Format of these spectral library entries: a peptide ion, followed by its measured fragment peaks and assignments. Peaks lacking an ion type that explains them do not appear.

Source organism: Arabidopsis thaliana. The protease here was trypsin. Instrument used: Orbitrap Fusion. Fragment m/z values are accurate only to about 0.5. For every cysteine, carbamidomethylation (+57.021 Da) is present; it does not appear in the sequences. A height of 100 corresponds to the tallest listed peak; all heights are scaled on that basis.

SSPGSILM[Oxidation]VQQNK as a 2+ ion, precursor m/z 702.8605
129.25	15	y1-H2O
147.16	12	y1 or a2
175.17	10	b2
244.25	17	a3 or y2-NH3
261.26	5	y2
389.38	6	y3
616.16	100	y11++
693.66	20	precursor-H2O++
763.54	8	y6
876.50	15	y7
877.51	7	y7 13C
989.62	6	y8
1133.64	6	y10
How sure: confident, 99%